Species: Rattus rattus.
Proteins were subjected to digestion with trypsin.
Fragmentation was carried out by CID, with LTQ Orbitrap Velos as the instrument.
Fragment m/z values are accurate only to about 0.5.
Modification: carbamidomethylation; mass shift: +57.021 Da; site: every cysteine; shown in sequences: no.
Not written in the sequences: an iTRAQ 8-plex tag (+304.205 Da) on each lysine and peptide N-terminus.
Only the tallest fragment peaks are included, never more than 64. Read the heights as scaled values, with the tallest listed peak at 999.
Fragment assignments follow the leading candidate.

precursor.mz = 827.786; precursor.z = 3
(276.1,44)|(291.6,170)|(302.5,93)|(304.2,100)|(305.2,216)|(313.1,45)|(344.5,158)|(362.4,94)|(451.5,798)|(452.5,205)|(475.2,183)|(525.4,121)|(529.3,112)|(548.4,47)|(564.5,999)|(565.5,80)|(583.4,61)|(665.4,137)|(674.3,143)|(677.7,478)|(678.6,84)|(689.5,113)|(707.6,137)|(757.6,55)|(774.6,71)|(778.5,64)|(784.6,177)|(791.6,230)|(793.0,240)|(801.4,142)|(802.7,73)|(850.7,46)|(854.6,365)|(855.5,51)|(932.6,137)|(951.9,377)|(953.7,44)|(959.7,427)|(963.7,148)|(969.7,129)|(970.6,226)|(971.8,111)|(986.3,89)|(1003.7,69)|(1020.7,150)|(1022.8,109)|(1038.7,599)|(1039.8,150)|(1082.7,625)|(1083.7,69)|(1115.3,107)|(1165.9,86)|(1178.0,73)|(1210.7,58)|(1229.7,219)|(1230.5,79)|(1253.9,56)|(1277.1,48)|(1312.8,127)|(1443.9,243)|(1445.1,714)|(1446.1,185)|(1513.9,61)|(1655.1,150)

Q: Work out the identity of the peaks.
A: 451.5: y1+ +K; 564.5: y2+ +L; 677.7: y3+ +L; 791.6: y4+ +N; 1038.7: y6+ +SC; 707.6: b4+; 854.6: b5+ +F; 969.7: b6+ +D; 1082.7: b7+ +I; 1229.7: b8+ +F; 1443.9: b10+ +TL; 959.7: b14++; 774.6: y4-NH3+; 1020.7: y6-H2O+; 1022.8: y15-H2O++; 689.5: b4-H2O+; 1312.8: b9-H2O+; 452.5: y1+ isotope; 565.5: y2+ isotope; 678.6: y3+ isotope; 855.5: b5+ isotope; 1039.8: y6+ isotope; 1083.7: b7+ isotope

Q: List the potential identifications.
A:
#1 DSSLFDIFTLSCNLLK (0.99)

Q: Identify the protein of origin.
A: Exportin 7 (Xpo7, F1LQM9, Rattus norvegicus), residues 184 to 199.

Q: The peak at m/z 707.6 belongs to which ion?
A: It is b4+ at m/z 707.6: the first 4 residues (DSSL), charge 1+.